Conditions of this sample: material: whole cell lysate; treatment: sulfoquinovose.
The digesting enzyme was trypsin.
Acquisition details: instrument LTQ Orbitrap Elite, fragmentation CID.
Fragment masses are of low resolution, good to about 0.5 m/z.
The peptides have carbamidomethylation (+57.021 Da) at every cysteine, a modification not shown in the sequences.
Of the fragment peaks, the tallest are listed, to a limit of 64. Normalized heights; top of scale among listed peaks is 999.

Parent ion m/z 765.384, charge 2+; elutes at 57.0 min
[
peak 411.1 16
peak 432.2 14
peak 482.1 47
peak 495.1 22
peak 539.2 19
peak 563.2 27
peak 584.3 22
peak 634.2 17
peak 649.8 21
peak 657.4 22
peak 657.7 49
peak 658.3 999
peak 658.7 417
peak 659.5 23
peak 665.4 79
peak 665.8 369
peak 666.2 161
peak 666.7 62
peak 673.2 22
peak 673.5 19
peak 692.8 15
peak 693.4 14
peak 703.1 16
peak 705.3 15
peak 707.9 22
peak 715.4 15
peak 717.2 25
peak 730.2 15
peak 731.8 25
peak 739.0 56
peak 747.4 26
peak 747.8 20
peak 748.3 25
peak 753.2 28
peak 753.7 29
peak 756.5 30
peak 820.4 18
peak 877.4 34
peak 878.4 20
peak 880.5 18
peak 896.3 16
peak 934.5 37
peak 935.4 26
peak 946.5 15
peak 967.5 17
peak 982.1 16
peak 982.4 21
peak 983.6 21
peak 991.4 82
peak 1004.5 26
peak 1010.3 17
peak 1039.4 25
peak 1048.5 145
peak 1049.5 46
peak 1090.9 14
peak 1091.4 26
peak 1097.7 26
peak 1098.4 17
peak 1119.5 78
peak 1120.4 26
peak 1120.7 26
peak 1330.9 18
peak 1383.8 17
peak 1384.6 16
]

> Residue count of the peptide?
A total of 17 residues.

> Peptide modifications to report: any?
None to report.

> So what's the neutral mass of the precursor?
First m/z − 1.00728, then × 2: 1528.753 Da.

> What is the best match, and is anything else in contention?
#1 DVPVAGGGGDAAMTALK (confidence 0.99)

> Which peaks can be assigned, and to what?
* 432.2 = y4
* 563.2 = y5
* 877.4 = y9
* 934.5 = y10
* 991.4 = y11
* 1048.5 = y12
* 1119.5 = y13
* 658.3 = y15²⁺
* 707.9 = y16²⁺
* 482.1 = b5
* 896.3 = b11
* 1098.4 = b13
* 756.5 = precursor-H2O²⁺
* 935.4 = y10 isotope
* 1049.5 = y12 isotope
* 1120.4 = y13 isotope

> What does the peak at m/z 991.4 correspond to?
The peak at m/z 991.4 is the ion y11, which here means the last 11 residues (GGGDAAMTALK), charge 1+.

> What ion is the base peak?
The peak at m/z 658.3 comes from y15²⁺, that is, the last 15 residues (PVAGGGGDAAMTALK), charge 2+.

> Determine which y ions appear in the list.
y4, y5, y9, y10, y11, y12, y13, y15 and y16.